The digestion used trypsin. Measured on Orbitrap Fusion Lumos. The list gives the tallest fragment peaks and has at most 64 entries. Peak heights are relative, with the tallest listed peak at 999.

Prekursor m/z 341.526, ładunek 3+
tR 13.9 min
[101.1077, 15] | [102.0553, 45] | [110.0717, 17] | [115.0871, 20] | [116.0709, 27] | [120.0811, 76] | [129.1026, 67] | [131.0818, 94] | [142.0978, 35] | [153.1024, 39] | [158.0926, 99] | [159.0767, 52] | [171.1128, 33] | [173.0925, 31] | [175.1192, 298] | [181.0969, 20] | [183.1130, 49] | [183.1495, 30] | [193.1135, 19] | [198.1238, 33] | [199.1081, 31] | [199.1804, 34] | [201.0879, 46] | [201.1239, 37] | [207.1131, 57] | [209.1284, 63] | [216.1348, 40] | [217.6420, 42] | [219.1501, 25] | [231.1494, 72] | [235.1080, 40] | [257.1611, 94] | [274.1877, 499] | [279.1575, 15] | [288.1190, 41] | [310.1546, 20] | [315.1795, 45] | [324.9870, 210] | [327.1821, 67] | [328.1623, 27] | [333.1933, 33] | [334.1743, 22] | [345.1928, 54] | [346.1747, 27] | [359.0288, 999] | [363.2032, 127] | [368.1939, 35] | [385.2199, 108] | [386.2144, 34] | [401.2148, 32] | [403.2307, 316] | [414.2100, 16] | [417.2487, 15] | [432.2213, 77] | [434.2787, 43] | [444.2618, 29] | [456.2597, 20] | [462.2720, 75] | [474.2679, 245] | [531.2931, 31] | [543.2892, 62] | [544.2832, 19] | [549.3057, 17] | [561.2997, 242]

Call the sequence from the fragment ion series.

For precursor m/z 341.526 and charge 3+: neutral mass 1021.556 Da.

y ions, from the C-terminus, starting at water plus a proton (19.018):
y1 175.1192: +156.1014 = R
y2 274.1877: +99.0685 = V
y3 403.2307: +129.0430 = E
y4 474.2679: +71.0372 = A
y5 561.2997: +87.0318 = S
The last y ion falls 461.26 short of MH+, which corresponds to a stretch of undetermined residues

The b ladder begins at 1.007 (a proton) and is read from the N-terminus:
b2 216.1348: +215.1275 = tentatively K + S, order unknown
b3 363.2032: +147.0684 = F
b4 462.2720: +99.0688 = V
b5 549.3057: +87.0337 = S

Partial sequence: <gap 215.1275>FVSAEVR.

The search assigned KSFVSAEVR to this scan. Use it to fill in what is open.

215.1275 Da is KS, whose residues add up to 215.127.
Its calculated mass is 1021.556 Da, and the precursor gives 1021.556.

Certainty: 99%
What each peak is: 175.1192 = y1; 274.1877 = y2; 403.2307 = y3; 474.2679 = y4; 561.2997 = y5; 216.1348 = b2; 363.2032 = b3; 462.2720 = b4; 549.3057 = b5; 158.0926 = y1-NH3; 257.1611 = y2-NH3; 385.2199 = y3-H2O; 193.1135 = y3-H2O^2+; 456.2597 = y4-H2O; 543.2892 = y5-H2O; 198.1238 = b2-H2O; 199.1081 = b2-NH3; 345.1928 = b3-H2O; 346.1747 = b3-NH3; 444.2618 = b4-H2O; 531.2931 = b5-H2O; 101.1077 = a1; 434.2787 = a4; 131.0818 = internal SA-CO; 159.0767 = internal SA; 173.0925 = internal AE-CO; 201.0879 = internal AE; 207.1131 = internal SF-CO; 235.1080 = internal SF; 288.1190 = internal SAE; 334.1743 = internal SFV; 102.0553 = imm(E); 120.0811 = imm(F)